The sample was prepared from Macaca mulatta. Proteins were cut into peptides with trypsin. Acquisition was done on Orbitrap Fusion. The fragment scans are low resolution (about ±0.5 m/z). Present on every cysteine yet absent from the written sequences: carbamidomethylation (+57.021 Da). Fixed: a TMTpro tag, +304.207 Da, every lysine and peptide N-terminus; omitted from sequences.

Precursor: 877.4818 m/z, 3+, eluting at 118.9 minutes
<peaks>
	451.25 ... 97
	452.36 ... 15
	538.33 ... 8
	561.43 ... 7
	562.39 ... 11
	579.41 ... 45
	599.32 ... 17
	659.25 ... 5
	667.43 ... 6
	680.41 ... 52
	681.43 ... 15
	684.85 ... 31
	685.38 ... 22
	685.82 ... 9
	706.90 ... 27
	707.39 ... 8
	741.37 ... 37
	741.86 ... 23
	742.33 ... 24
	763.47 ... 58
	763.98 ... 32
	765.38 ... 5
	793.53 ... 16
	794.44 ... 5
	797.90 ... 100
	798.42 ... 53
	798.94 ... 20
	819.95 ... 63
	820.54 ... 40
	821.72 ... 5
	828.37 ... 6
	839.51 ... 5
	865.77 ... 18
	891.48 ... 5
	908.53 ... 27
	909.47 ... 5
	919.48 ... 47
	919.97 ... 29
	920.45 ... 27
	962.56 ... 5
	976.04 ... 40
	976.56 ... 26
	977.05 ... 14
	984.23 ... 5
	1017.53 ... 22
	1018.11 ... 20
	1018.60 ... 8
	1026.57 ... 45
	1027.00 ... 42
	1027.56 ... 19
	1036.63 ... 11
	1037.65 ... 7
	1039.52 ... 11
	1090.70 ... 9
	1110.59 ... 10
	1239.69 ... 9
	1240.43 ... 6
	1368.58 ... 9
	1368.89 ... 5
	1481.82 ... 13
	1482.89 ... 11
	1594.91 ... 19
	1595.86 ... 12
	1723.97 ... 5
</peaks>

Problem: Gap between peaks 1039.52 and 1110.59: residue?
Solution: The interval measures 71.07 and matches alanine (A), residue mass 71.04.

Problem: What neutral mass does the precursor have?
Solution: With 1.00728 as the proton mass, (m/z − 1.00728) × 3 = 2629.424 Da.

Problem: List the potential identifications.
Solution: FFPEDVAEELIQDITQK
Confidence in the match: 0.99

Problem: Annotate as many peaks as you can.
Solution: y1 451.25, y2 579.41, y3 680.41, y4 793.53, y5 908.53, y6 1036.63, b2 599.32, b6 1039.52, b7 1110.59, b8 1239.69, b9 1368.58, b9^2 684.85, b10 1481.82, b10^2 741.37, b11 1594.91, b11^2 797.90, b13^2 919.48, b14^2 976.04, b15^2 1026.57, y2-H2O 561.43, y2-NH3 562.39, y5-NH3 891.48, b15-H2O^2 1017.53, y3 M+1 681.43, y4 M+1 794.44, y5 M+1 909.47, y6 M+1 1037.65, b10 M+1 1482.89, b11 M+1 1595.86

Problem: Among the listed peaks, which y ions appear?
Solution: y1, y2, y3, y4, y5 and y6.